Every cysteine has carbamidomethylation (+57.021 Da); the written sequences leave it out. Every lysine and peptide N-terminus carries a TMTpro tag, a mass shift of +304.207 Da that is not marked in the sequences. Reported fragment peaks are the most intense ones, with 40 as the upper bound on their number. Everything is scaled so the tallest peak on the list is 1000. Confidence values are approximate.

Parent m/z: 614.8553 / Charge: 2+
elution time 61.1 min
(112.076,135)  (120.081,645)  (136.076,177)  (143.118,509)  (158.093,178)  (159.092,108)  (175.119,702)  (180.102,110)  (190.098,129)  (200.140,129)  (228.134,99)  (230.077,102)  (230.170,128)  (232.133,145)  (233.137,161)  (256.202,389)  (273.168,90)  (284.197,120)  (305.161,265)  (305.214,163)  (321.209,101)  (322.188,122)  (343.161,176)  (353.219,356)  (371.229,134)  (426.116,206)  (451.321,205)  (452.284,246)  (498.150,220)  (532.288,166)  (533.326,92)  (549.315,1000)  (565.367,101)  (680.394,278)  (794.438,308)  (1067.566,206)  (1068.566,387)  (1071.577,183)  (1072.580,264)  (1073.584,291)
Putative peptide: FIDNIFR (confidence 0.99)
Modified residues: only the fixed ones; Precursor mass error: +2.0 ppm; Bond coverage: 6 of 6; From protein: ATP synthase F(1) complex subunit beta, mitochondrial (ATP5F1B, P06576); Location: 304-310; Organism: Homo sapiens; Peptide ends: one end was not made by the enzyme
Peaks accounted for: 120.08 = Imm-F, 158.09 = y1-NH3, 175.12 = y1, 200.14 = int(NI-CO), 228.13 = int(NI), 230.08 = int(DN), 305.16 = y2-NH3, 305.21 = intact tag, 322.19 = y2, 343.16 = int(IDN), 452.28 = b1, 532.29 = y4-NH3, 549.32 = y4, 565.37 = b2, 680.39 = b3, 794.44 = b4

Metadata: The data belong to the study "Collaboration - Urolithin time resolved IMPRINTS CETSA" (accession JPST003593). The sample was sourced from Homo sapiens. Time-resolved IMPRINTS-CETSA was used to profile changes in protein thermal stability and abundance in HEK293 cells treated with urolithin. Cells from three biological replicates treated with DMSO or urolithin for 30 min, 2 h, 6 h and 12 h were heated and multiplexed with TMT16 labels, and each multiplex was fractionated before LC-MS. Sample conditions: strain: HEK293; material: cells; fraction: 18. For digestion, trypsin was used. Acquisition: HCD on Q Exactive.